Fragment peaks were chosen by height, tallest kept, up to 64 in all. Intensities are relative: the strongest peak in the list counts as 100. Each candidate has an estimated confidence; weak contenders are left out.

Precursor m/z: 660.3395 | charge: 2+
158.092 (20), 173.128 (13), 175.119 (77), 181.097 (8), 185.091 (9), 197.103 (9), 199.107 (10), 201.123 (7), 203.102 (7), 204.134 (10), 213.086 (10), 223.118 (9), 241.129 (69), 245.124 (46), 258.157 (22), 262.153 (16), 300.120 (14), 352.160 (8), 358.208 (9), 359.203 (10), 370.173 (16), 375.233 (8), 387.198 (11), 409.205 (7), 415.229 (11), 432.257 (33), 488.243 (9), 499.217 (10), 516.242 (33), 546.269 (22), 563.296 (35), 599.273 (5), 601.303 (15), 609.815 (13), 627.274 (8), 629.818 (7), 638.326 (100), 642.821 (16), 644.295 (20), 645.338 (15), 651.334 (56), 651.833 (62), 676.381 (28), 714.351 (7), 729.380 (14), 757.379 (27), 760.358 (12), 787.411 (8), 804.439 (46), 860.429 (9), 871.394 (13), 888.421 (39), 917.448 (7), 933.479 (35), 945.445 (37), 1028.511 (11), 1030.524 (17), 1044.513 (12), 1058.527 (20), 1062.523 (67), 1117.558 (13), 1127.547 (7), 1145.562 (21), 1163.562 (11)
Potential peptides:
#1 TREEQLMGLSR [99%]
Molecular formula: C53H94N18O19S; Calculated mass: 1318.6663 Da; Mass error: -1.4 ppm; Matched intensity: 77%; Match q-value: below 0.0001; Protein match: Uncharacterized protein (SPO0727, Q5LVH4); Residues: 191-201; Species: Ruegeria pomeroyi; Measured neutral mass: 1318.664 Da; Residues whose order the peaks leave open: none
Explained peaks: 175.119 -> y1, 262.153 -> y2, 375.233 -> y3, 432.257 -> y4, 563.296 -> y5, 676.381 -> y6, 804.439 -> y7, 933.479 -> y8, 1062.523 -> y9, 609.815 -> y10++, 258.157 -> b2, 387.198 -> b3, 516.242 -> b4, 644.295 -> b5, 757.379 -> b6, 888.421 -> b7, 945.445 -> b8, 1058.527 -> b9, 1145.562 -> b10, 158.092 -> y1-NH3, 245.124 -> y2-NH3, 358.208 -> y3-NH3, 415.229 -> y4-NH3, 546.269 -> y5-NH3, 787.411 -> y7-NH3, 1044.513 -> y9-H2O, 601.303 -> y10-NH3++, 241.129 -> b2-NH3, 370.173 -> b3-NH3, 499.217 -> b4-NH3, 627.274 -> b5-NH3, 871.394 -> b7-NH3, 1127.547 -> b10-H2O, 359.203 -> a3, 488.243 -> a4, 860.429 -> a7, 917.448 -> a8, 1117.558 -> a10, 651.334 -> precursor-H2O++, 651.833 -> precursor-NH3++, 173.128 -> int LS-CO, 201.123 -> int LS

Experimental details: The study's record names Alteromonas macleodii and Ruegeria pomeroyi DSS-3. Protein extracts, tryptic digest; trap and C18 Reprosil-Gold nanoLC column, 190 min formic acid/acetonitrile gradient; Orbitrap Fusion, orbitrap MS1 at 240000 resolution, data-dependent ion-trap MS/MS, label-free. Recorded for this sample: strain: DSS-3; material: cells; medium: acetate. Peptides were generated by digestion with trypsin. Data acquired on Orbitrap Fusion.